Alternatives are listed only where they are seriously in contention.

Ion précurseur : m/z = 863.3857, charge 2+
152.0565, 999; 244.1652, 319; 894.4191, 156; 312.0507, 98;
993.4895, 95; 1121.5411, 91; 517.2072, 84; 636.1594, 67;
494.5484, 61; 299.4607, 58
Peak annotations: 244.1652 -> y2+ | 894.4191 -> y8+ | 993.4895 -> y9+ | 1121.5411 -> y11+
First choice: VSEC[Carbamidomethyl]EGAVFSSDDVPK
Estimated confidence: 90%
PTMs: carbamidomethylation on C4; Formula: C72H112N18O29S; Calculated mass: 1724.7563 Da; From protein: RSD-2 domain-containing protein (rsd-2, Q9XUE3); Residues: 531-546; Taxon: Caenorhabditis elegans

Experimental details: The sample was sourced from Caenorhabditis elegans. The sample: material: whole worm lysate, RNA bait pulldown; time: gravid adult; medium: NGM plates with E. coli HB101. Digestion was done with trypsin. Data acquired on Q Exactive. Peaks come from MaxQuant's processed lists, in which most multiply charged fragments are given as 1+.